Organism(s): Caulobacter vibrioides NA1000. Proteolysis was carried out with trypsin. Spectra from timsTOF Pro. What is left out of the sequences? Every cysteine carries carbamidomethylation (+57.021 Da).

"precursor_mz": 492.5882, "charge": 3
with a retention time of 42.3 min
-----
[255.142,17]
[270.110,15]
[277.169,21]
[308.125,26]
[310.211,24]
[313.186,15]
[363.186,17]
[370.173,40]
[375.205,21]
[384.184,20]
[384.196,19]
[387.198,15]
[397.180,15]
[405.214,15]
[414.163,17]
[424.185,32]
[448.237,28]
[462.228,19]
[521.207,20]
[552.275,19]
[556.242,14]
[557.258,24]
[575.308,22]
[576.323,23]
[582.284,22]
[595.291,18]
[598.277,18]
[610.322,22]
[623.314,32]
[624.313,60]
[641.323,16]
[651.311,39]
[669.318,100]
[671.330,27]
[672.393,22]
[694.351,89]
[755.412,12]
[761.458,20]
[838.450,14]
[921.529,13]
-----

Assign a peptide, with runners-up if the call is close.
SPGDGAALLAAFETR
Assignment confidence: very strong, 99%

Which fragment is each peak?
y3+ +ETR (405.21), y4+ +F (552.28), y5+ +A (623.31), y6+ +A (694.35), b5+ (414.16), b7+ +AA (556.24), b8+ +L (669.32), y3-H2O+ (387.20), b8-H2O+ (651.31), a8+ (641.32), PGD internal (270.11), GAAL internal (313.19)

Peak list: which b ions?
b5, b7 and b8.

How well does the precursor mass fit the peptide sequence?
The calculated m/z is 492.5878, so the error is +0.8 ppm.

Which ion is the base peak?
m/z: 669.318 | Ion: b8+ | Description: the first 8 residues (SPGDGAAL), charge 1+

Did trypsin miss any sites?
The peptide contains none.